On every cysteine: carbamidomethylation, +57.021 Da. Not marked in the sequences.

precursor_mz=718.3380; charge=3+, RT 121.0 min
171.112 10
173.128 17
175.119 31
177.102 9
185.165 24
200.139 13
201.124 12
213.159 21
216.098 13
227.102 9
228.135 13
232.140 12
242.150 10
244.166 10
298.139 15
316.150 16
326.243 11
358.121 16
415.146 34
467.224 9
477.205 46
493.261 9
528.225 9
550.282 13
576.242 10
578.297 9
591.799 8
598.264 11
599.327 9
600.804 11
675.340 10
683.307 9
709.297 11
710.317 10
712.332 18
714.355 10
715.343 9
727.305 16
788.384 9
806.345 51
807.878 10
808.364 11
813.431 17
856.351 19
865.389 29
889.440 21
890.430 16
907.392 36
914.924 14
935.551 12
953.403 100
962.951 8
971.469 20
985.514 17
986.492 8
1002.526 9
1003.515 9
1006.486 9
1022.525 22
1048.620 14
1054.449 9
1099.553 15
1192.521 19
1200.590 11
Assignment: KGHYLN(deam)VTANTPEEMYER
Est. probability: 98%
Competing matches: nothing close
PTMs: deamidation on N6
Calculated monoisotopic mass: 2151.9895 Da
Error: +1.2 ppm
Cleavages seen: 11 of 17
Observed mass: 2151.992 Da
Residues the ladder does not order: K1-L5, T8-A9, Y16-E17
Ions assigned: {"y7": 953.403, "y7^2": 477.205, "y15-NH3^2": 907.392, "y1": 175.119, "y6": 856.351, "p-H2O^3": 712.332, "b9": 985.514, "b7": 813.431, "int. VT-CO": 173.128, "y5": 727.305, "int. N(deam)VT": 316.150, "b10": 1099.553, "int. N(deam)VT-H2O": 298.139, "b10^2": 550.282, "int. NT": 216.098, "int. VT": 201.124, "b11^2": 600.804, "y5-H2O": 709.297, "y4": 598.264, "b11": 1200.590, "b6": 714.355, "y9-NH3^2": 576.242, "y8": 1054.449, "b9^2": 493.261, "int. PE": 227.102, "b5": 599.327, "y3": 467.224, "b11-H2O^2": 591.799}

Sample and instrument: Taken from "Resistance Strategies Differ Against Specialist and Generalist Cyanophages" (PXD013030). Experimental condition: organism: Synechococcus; treatment: uninfected. Cleaved with trypsin. Which instrument and fragmentation? Q Exactive and HCD.